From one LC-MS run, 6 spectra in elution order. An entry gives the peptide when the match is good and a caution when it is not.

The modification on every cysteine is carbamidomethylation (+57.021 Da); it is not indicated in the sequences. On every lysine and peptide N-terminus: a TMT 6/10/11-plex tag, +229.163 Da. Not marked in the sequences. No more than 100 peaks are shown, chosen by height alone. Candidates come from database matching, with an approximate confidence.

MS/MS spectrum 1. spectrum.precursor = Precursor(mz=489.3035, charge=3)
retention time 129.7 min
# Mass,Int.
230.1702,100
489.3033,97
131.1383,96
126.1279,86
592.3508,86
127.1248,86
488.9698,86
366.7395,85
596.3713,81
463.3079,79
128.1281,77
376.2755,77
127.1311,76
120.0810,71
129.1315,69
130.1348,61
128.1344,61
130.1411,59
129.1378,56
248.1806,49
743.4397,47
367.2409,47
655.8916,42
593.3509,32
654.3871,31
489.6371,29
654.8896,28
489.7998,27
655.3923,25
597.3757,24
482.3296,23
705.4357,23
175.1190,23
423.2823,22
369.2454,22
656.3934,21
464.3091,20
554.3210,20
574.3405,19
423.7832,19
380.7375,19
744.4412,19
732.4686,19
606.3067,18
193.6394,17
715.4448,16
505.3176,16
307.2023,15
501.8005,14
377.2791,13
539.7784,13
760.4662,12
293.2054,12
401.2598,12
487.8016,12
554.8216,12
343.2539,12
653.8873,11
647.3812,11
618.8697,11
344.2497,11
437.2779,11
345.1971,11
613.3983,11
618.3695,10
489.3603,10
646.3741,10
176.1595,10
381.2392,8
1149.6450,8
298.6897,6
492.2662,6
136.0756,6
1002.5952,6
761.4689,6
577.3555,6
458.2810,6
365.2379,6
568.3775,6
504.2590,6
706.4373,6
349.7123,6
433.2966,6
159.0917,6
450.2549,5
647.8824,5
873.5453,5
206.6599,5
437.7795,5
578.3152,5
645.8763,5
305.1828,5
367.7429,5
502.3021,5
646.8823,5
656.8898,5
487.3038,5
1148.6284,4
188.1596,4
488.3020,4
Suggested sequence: RLNFLESK selected as M+1 (prob. 0.99)
Formula: C61[13C]8H115N15[15N]2O17 | Matched intensity: 69% | Order taken from the database: L2-N3
Fragment matches:
ion	m/z
F immonium	120.0810
reporter	126.1279
reporter	127.1248
reporter	127.1311
reporter	128.1281
reporter	128.1344
reporter	129.1315
reporter	129.1378
reporter	130.1348
reporter	130.1411
reporter	131.1383
b_1^2	193.6394
whole tag	230.1702
b_3-NH3^2	298.6897
b_3^2	307.2023
y_1	376.2755
y_1 13C	377.2791
b_4^2	380.7375
b_4^2 13C	381.2392
b_5^2	437.2779
b_5^2 13C	437.7795
y_2	463.3079
y_2 13C	464.3091
b_2-NH3	482.3296
p^3	488.9698
p^3 13C	489.3033
p^3 13C2	489.6371
b_6^2	501.8005
b_6^2 13C	502.3021
y_3-H2O	574.3405
y_3	592.3508
y_3 13C	593.3509
b_3-NH3	596.3713
b_3-NH3 13C	597.3757
b_3	613.3983
y_4	705.4357
y_4 13C	706.4373
a_4	732.4686
b_4-NH3	743.4397
b_4-NH3 13C	744.4412
b_4	760.4662
b_4 13C	761.4689
b_5	873.5453
b_6	1002.5952

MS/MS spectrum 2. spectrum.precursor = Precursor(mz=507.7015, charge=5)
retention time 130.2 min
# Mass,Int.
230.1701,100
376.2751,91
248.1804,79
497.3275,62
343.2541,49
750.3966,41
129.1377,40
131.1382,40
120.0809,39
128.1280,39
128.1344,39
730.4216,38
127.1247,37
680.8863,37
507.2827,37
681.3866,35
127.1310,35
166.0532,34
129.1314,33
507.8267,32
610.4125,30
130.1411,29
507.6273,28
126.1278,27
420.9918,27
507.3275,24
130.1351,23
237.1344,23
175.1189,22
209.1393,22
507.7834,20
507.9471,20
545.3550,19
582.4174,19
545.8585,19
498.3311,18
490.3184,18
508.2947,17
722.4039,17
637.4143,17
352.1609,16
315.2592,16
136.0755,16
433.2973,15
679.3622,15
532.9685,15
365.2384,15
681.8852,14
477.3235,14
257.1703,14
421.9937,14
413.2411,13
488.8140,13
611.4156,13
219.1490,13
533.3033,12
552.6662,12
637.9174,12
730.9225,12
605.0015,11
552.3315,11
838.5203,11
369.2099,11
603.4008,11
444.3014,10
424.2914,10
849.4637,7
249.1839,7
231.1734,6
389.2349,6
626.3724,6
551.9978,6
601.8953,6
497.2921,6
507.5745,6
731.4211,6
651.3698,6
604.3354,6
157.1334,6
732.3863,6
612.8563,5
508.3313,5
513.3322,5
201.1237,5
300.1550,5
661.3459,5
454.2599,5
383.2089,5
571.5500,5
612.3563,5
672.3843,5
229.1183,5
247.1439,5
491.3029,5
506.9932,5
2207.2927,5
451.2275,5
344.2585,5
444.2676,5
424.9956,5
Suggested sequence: LPGLIDVHVHLREPGGTHK selected as M+1 (prob. 0.99)
Formula: C109[13C]8H191N31[15N]2O29 | Matched intensity: 53% | Order taken from the database: P2-G3, L11-E13, P14-T17
Fragment matches:
ion	m/z
reporter	126.1278
reporter	127.1247
reporter	127.1310
reporter	128.1280
reporter	128.1344
reporter	129.1314
reporter	129.1377
reporter	130.1351
reporter	130.1411
reporter	131.1382
whole tag	230.1701
whole tag 13C	231.1734
y_2^2	257.1703
a_1	315.2592
b_1	343.2541
b_1 13C	344.2585
int. DVH	352.1609
y_1	376.2751
y_6^2	413.2411
int. DVHV	451.2275
y_10^3	454.2599
b_3	497.3275
b_3 13C	498.3311
y_2	513.3322
y_12^3	532.9685
y_12^3 13C	533.3033
a_4	582.4174
y_14^3	604.3354
b_4	610.4125
b_4 13C	611.4156
y_9^2	612.3563
y_9^2 13C	612.8563
y_10^2	680.8863
y_10^2 13C	681.3866
y_10^2 13C2	681.8852
y_11^2	730.4216
y_11^2 13C	730.9225
y_11^2 13C2	731.4211
b_6	838.5203

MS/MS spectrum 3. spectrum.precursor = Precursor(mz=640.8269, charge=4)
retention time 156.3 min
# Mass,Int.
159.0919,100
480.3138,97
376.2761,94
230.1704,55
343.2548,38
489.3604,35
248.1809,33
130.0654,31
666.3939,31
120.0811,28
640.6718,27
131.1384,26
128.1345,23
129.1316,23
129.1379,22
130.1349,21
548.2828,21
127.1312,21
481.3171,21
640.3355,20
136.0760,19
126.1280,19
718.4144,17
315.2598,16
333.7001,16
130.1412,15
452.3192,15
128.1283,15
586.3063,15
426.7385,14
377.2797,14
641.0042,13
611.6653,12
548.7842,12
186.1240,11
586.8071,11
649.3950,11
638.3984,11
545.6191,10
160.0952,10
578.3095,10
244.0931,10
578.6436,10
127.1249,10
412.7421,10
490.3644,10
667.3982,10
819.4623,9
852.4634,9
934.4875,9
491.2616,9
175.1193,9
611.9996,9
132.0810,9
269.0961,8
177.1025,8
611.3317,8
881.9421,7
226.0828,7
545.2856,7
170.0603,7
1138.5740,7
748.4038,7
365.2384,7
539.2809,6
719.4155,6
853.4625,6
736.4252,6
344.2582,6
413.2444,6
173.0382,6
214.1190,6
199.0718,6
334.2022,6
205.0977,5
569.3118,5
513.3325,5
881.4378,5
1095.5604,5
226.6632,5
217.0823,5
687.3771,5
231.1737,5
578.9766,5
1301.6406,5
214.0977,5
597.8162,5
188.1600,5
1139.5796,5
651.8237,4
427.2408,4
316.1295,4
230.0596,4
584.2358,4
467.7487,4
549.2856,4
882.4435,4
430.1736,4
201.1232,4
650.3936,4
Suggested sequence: IHWWENVYGFDM[+15.9949]SCIK selected as M+1 (prob. 0.90)
Formula: C113[13C]8H173N25[15N]2O30S2 | Matched intensity: 73% | Order taken from the database: Y8-M12
Fragment matches:
ion	m/z
F immonium	120.0811
reporter	126.1280
reporter	127.1249
reporter	127.1312
reporter	128.1283
reporter	128.1345
reporter	129.1316
reporter	129.1379
reporter	130.1349
reporter	130.1412
reporter	131.1384
Y immonium	136.0760
W immonium	159.0919
W immonium 13C	160.0952
int. GF-CO	177.1025
int. NV-CO	186.1240
int. GF	205.0977
int. NV	214.1190
int. EN-H2O	226.0828
whole tag	230.1704
whole tag 13C	231.1737
int. EN	244.0931
a_1	315.2598
int. WE	316.1295
b_3^2	333.7001
b_3^2 13C	334.2022
b_1	343.2548
b_1 13C	344.2582
y_1	376.2761
y_1 13C	377.2797
b_4^2	426.7385
b_4^2 13C	427.2408
int. WEN	430.1736
a_2	452.3192
b_2	480.3138
b_2 13C	481.3171
y_2	489.3604
y_2 13C	490.3644
b_5^2	491.2616
b_6-H2O^2	539.2809
b_6^2	548.2828
b_6^2 13C	548.7842
b_6^2 13C2	549.2856
b_7^2	597.8162
a_3	638.3984
y_3	649.3950
y_3 13C	650.3936
b_3	666.3939
b_3 13C	667.3982
y_4-H2O	718.4144
y_4-H2O 13C	719.4155
y_4	736.4252
y_5-CH4SO	819.4623
y_6-CH4SO	934.4875
b_6	1095.5604
y_8-CH4SO	1138.5740
y_8-CH4SO 13C	1139.5796
y_9-CH4SO	1301.6406

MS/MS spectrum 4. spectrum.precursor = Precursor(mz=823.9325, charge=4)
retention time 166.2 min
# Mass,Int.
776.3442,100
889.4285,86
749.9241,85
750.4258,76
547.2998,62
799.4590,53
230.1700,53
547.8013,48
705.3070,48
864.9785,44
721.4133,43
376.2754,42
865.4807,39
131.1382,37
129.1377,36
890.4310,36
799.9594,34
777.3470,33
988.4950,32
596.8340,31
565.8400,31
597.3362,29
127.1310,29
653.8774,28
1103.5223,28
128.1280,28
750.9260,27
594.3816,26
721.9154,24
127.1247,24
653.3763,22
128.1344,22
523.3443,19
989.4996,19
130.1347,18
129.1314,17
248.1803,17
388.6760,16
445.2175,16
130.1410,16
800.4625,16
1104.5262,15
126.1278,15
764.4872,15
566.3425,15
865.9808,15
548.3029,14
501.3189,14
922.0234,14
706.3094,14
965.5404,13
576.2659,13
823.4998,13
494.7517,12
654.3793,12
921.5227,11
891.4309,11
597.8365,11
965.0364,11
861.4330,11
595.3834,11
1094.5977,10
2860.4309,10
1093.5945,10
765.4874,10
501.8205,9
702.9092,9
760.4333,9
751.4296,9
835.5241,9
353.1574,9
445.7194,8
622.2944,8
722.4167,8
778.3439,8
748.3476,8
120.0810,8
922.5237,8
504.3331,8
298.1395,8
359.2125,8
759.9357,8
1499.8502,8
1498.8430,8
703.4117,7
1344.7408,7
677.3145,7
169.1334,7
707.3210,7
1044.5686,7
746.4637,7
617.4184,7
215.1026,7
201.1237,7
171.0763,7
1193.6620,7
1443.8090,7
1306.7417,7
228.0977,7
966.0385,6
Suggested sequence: EGCEAIVDTGTSLMVGPVDEVRELQK selected as M+2 (prob. 0.99)
Formula: C134[13C]8H238N34[15N]2O48S2 | Matched intensity: 72% | Order taken from the database: G2-C3, T9-T11, P17-D19, V21-R22
Fragment matches:
ion	m/z
reporter	126.1278
reporter	127.1247
reporter	127.1310
reporter	128.1280
reporter	128.1344
reporter	129.1314
reporter	129.1377
reporter	130.1347
reporter	130.1410
reporter	131.1382
int. SL	201.1237
int. VD	215.1026
whole tag	230.1700
b_1	359.2125
y_1	376.2754
y_6^2	501.3189
y_6^2 13C	501.8205
y_2	504.3331
y_7^2	565.8400
y_7^2 13C	566.3425
b_3	576.2659
y_3	617.4184
a_4	677.3145
b_4	705.3070
b_4 13C	706.3094
y_10^2	721.4133
y_10^2 13C	721.9154
y_10^2 13C2	722.4167
y_4	746.4637
a_5	748.3476
y_11^2	749.9241
y_11^2 13C	750.4258
y_11^2 13C2	750.9260
y_11^2 13C3	751.4296
b_5	776.3442
b_5 13C	777.3470
b_5 13C2	778.3439
y_12^2	799.4590
y_12^2 13C	799.9594
y_12^2 13C2	800.4625
a_6	861.4330
y_13^2	864.9785
y_13^2 13C	865.4807
y_13^2 13C2	865.9808
b_6	889.4285
b_6 13C	890.4310
b_6 13C2	891.4309
y_14^2	921.5227
y_14^2 13C	922.0234
y_14^2 13C2	922.5237
y_15^2	965.0364
y_15^2 13C	965.5404
y_15^2 13C2	966.0385
b_7	988.4950
b_7 13C	989.4996
y_18^2	1094.5977
b_8	1103.5223
b_8 13C	1104.5262
y_11	1498.8430
y_11 13C	1499.8502

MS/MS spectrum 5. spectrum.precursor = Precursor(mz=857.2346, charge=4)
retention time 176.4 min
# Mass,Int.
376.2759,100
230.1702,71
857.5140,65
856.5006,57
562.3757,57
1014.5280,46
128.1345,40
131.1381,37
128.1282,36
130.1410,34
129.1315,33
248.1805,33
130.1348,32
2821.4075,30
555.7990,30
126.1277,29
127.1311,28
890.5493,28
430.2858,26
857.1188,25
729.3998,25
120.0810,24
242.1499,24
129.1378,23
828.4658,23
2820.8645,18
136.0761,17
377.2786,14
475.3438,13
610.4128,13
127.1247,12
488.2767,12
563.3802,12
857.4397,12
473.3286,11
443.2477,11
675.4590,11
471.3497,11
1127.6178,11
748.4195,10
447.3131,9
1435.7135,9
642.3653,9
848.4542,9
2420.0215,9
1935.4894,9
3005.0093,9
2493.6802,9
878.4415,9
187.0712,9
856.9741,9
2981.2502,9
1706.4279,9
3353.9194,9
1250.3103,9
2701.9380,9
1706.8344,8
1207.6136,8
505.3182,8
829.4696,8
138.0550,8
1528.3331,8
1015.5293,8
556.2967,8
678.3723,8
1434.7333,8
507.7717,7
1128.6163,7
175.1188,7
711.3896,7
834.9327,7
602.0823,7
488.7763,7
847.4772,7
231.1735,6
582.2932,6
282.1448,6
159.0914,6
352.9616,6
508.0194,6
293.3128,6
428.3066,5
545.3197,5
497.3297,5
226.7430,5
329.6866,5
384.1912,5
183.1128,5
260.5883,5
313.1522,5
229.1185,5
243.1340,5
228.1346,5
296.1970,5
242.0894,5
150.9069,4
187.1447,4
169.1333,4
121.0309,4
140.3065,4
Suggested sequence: SIPDSVGELQVIELNLNQNQISQISVK selected as M+2 (prob. 0.80); or none of these (prob. 0.20)
Fragment matches:
ion	m/z
reporter	126.1277
reporter	127.1247
reporter	127.1311
reporter	128.1282
reporter	128.1345
reporter	129.1315
reporter	129.1378
reporter	130.1348
reporter	130.1410
reporter	131.1381
whole tag	230.1702
whole tag 13C	231.1735
y_1	376.2759
y_1 13C	377.2786
b_2	430.2858
y_2	475.3438
y_3	562.3757
y_3 13C	563.3802
b_4	642.3653
y_4	675.4590
b_5-H2O	711.3896
b_5	729.3998
b_6	828.4658
b_6 13C	829.4696
y_6	890.5493
b_8	1014.5280
b_8 13C	1015.5293
b_9	1127.6178
b_9 13C	1128.6163

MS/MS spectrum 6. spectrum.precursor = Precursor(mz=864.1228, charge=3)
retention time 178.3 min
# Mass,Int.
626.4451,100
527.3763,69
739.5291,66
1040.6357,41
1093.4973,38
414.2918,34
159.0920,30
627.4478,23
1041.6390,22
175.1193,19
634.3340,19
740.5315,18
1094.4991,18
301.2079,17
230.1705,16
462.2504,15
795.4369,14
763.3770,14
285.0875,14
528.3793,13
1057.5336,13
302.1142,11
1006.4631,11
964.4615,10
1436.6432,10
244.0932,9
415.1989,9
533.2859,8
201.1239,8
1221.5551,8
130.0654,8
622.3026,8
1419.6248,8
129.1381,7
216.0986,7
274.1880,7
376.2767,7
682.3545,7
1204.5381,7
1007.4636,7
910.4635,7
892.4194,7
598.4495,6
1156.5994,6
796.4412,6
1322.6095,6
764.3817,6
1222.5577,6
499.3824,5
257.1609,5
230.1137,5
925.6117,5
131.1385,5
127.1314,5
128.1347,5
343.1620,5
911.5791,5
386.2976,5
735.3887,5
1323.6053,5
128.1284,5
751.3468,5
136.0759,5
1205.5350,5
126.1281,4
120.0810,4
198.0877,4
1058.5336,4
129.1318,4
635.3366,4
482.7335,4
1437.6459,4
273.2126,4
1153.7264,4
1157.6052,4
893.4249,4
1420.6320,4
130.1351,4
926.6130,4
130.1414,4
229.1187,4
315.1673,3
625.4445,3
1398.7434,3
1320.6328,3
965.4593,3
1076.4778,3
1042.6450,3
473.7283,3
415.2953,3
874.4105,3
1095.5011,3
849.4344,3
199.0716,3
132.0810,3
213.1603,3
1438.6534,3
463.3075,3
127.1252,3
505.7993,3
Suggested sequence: ALLVLWDINTQSNEETAGMVR selected as M+1 (prob. 0.99)
Formula: C110[13C]4H186N29[15N]O36S | Matched intensity: 83% | Order taken from the database: G18-M19
Fragment matches:
ion	m/z
reporter	126.1281
reporter	127.1252
reporter	127.1314
reporter	128.1284
reporter	128.1347
reporter	129.1318
reporter	129.1381
reporter	130.1351
reporter	130.1414
reporter	131.1385
W immonium	159.0920
y_1	175.1193
int. NT-H2O	198.0877
int. DI-CO	201.1239
int. LV	213.1603
int. NT	216.0986
int. DI	229.1187
int. TQ	230.1137
whole tag	230.1705
int. NE	244.0932
y_2-NH3	257.1609
a_1	273.2126
y_2	274.1880
b_1	301.2079
int. WD	302.1142
int. DIN	343.1620
a_2	386.2976
b_2	414.2918
int. LWD	415.1989
b_2 13C	415.2953
y_4	462.2504
a_3	499.3824
b_3	527.3763
b_3 13C	528.3793
y_5	533.2859
a_4	598.4495
b_4	626.4451
b_4 13C	627.4478
y_6	634.3340
y_6 13C	635.3366
b_5	739.5291
b_5 13C	740.5315
y_7	763.3770
y_7 13C	764.3817
y_8-H2O	874.4105
y_8	892.4194
y_8 13C	893.4249
b_6	925.6117
b_6 13C	926.6130
y_9	1006.4631
y_9 13C	1007.4636
b_7	1040.6357
b_7 13C	1041.6390
b_7 13C2	1042.6450
y_10-NH3	1076.4778
y_10	1093.4973
y_10 13C	1094.4991
y_10 13C2	1095.5011
b_8	1153.7264
y_11-NH3	1204.5381
y_11-NH3 13C	1205.5350
y_11	1221.5551
y_11 13C	1222.5577
y_12	1322.6095
y_12 13C	1323.6053
y_13-NH3	1419.6248
y_13-NH3 13C	1420.6320
y_13	1436.6432
y_13 13C	1437.6459
y_13 13C2	1438.6534

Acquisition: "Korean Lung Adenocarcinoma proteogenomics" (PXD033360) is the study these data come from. Source species: Homo sapiens. Conditions of this sample: material: lung tissue; clinical group: never-smoker lung adenocarcinoma without EGFR or ALK alteration; extract: tryptic peptides, high-pH reversed-phase fraction, global proteome; fraction: 22. Peptides were generated by digestion with trypsin. MS instrument: Q Exactive | fragmentation: HCD.